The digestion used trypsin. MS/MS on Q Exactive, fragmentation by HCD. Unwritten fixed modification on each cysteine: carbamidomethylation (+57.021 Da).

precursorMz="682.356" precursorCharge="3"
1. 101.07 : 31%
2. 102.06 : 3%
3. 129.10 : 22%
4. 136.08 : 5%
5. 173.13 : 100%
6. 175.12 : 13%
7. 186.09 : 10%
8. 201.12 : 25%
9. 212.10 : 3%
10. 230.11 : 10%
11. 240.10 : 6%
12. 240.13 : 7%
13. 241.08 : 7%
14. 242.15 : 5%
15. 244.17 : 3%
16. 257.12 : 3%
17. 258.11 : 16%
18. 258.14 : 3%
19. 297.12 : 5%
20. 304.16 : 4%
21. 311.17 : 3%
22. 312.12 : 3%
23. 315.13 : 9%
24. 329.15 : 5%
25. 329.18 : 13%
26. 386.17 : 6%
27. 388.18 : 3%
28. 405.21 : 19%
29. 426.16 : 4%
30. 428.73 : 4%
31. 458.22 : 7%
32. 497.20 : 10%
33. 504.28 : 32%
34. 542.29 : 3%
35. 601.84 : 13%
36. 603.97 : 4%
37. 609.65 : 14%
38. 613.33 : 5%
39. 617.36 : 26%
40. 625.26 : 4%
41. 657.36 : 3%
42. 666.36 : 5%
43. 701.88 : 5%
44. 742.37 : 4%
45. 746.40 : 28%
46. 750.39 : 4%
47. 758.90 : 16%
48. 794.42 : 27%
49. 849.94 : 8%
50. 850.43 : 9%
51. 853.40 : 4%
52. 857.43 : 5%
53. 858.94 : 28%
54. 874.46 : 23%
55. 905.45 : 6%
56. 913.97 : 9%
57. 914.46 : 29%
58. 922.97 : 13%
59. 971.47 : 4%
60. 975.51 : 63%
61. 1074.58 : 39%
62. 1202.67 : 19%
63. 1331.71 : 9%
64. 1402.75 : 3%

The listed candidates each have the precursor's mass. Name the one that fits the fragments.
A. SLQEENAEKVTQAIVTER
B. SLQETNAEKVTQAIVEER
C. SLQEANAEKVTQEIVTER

Choose C, SLQEANAEKVTQEIVTER.

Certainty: 99%
What each peak is: {"173.13": "a2", "975.51": "y8", "1074.58": "y9", "504.28": "y4", "101.07": "immonium Q", "914.46": "y16-NH3++", "858.94": "y15++", "746.40": "y6", "794.42": "y14++", "617.36": "y5", "201.12": "b2", "874.46": "y7", "1202.67": "y10", "405.21": "y3", "258.11": "int. QE", "758.90": "y13++", "175.12": "y1", "922.97": "y16++", "601.84": "y10++", "329.18": "b3", "186.09": "int. AN", "230.11": "int. TQ", "913.97": "y16-H2O++", "850.43": "y15-NH3++", "1331.71": "y11", "315.13": "int. EAN", "849.94": "y15-H2O++", "240.13": "int. EK-H2O", "458.22": "b4", "386.17": "int. EANA", "240.10": "int. QE-H2O", "297.12": "int. EAN-H2O", "701.88": "y12++", "666.36": "y11++", "857.43": "y7-NH3", "242.15": "int. LQ", "329.15": "int. QEA", "428.73": "y7-H2O++", "971.47": "b9", "750.39": "y13-NH3++", "304.16": "y2", "311.17": "b3-H2O", "657.36": "y11-H2O++", "212.10": "int. TQ-H2O", "1402.75": "y12", "102.06": "immonium E", "257.12": "int. ANA", "258.14": "int. EK", "388.18": "y3-NH3"}